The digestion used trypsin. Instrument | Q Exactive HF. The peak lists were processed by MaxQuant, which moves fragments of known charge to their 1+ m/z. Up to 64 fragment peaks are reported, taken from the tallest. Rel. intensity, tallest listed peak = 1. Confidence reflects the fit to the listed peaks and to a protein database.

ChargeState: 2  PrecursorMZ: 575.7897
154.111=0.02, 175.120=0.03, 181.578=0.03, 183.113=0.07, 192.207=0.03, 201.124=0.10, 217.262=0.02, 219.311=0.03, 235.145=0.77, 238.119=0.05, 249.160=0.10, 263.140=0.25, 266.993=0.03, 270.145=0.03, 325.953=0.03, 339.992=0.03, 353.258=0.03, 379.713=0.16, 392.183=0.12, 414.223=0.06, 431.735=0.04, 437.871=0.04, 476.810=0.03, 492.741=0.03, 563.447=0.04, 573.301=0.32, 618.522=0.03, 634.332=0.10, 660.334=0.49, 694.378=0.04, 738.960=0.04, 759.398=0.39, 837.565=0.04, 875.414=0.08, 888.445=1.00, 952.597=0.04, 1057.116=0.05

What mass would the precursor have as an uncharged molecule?
The expression (m/z − 1.00728) × 2 evaluates to 1149.565 Da.

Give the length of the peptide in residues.
10 amino acid residues.

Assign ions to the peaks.
175.120 [y1 +R], 573.301 [y5], 660.334 [y6 +S], 759.398 [y7 +V], 888.445 [y8 +E], 263.140 [b2 +YV], 392.183 [b3 +E], 235.145 [a2], 270.145 [internal PAT]

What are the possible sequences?
YVEVSPATER [confident, 99%]

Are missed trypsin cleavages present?
None present.

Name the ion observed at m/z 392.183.
The m/z 392.183 peak is b3, meaning the first 3 residues (YVE), charge 1+.

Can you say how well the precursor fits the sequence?
From the calculated m/z, 575.7906, an error of -1.5 ppm follows.

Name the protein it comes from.
RNA-binding protein 12 (Rbm12, Q8R4X3), residues 371 to 380 (shared; other genes: 2).